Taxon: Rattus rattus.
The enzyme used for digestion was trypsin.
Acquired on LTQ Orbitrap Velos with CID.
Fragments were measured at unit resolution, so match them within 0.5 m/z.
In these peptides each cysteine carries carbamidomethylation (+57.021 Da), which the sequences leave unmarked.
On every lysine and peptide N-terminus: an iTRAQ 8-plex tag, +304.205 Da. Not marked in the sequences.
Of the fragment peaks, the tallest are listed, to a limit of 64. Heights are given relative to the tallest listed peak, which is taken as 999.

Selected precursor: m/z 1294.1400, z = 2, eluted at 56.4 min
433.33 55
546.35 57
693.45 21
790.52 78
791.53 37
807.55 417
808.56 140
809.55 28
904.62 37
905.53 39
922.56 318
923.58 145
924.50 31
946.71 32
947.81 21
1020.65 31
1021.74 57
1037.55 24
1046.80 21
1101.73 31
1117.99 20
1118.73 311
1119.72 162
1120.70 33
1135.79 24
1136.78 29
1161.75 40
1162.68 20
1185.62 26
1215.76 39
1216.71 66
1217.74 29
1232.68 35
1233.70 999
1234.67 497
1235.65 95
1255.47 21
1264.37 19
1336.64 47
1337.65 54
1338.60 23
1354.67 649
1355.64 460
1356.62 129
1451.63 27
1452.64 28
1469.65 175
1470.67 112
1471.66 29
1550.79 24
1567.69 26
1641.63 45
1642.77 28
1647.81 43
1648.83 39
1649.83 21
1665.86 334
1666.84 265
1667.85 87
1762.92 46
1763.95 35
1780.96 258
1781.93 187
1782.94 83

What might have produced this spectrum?
QLPFRGDDGIFDDNFIEER, probability 0.99

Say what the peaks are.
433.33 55 ?
546.35 57 ?
693.45 21 y_5
790.52 78 b_4
791.53 37 b_4 isotope
807.55 417 y_6
808.56 140 y_6 isotope
809.55 28 ?
904.62 37 ?
905.53 39 y_7-NH3
922.56 318 y_7
923.58 145 y_7 isotope
924.50 31 ?
946.71 32 b_5
947.81 21 b_5 isotope
1020.65 31 ?
1021.74 57 ?
1037.55 24 y_8
1046.80 21 ?
1101.73 31 b_7-NH3
1117.99 20 ?
1118.73 311 b_7
1119.72 162 b_7 isotope
1120.70 33 ?
1135.79 24 ?
1136.78 29 ?
1161.75 40 ?
1162.68 20 ?
1185.62 26 ?
1215.76 39 b_8-H2O
1216.71 66 b_8-NH3
1217.74 29 b_8-NH3 isotope
1232.68 35 ?
1233.70 999 b_8
1234.67 497 b_8 isotope
1235.65 95 ?
1255.47 21 ?
1264.37 19 ?
1336.64 47 y_11-H2O
1337.65 54 y_11-NH3
1338.60 23 y_11-NH3 isotope
1354.67 649 y_11
1355.64 460 y_11 isotope
1356.62 129 ?
1451.63 27 y_12-H2O
1452.64 28 y_12-NH3
1469.65 175 y_12
1470.67 112 y_12 isotope
1471.66 29 ?
1550.79 24 b_11
1567.69 26 y_13-NH3
1641.63 45 y_14
1642.77 28 y_14 isotope
1647.81 43 b_12-H2O
1648.83 39 ?
1649.83 21 ?
1665.86 334 b_12
1666.84 265 b_12 isotope
1667.85 87 ?
1762.92 46 b_13-H2O
1763.95 35 ?
1780.96 258 b_13
1781.93 187 b_13 isotope
1782.94 83 ?

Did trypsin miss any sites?
Yes, 1; the enzyme did not cut after R5.

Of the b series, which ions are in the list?
b4, b5, b7, b8, b11, b12 and b13.